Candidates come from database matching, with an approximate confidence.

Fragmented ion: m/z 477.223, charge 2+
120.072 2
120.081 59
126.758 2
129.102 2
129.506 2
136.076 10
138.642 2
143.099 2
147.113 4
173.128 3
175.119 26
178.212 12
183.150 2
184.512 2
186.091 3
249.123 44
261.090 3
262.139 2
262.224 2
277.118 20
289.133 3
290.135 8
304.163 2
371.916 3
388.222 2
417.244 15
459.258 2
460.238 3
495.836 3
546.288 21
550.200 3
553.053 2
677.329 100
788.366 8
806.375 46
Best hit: FEMELER
Confidence: 0.99
PTMs: none; Theoretical neutral mass: 952.4324 Da; Matched intensity: 81%; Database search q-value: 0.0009; Stretches of unproven order: none
Peaks accounted for: immonium F at 120.081, y1+ at 175.119, a2+ at 249.123, internal EM at 261.090, b2+ at 277.118, y2+ at 304.163, y3+ at 417.244, y4+ at 546.288, y5+ at 677.329, y6-H2O+ at 788.366, y6+ at 806.375

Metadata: Organisms in this study: Spodoptera frugiperda and Trichoplusia ni. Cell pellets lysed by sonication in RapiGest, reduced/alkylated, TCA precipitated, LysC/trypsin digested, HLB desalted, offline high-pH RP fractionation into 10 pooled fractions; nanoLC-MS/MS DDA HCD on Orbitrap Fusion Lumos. Sample details: strain: High Five; material: cells; extract: tryptic peptides, high pH reversed-phase prefractionated; method: MaxQuant Andromeda peak list, HCD FTMS. Proteolysis was carried out with trypsin. Fragment m/z values are singly charged equivalents where a charge could be assigned, and as recorded otherwise.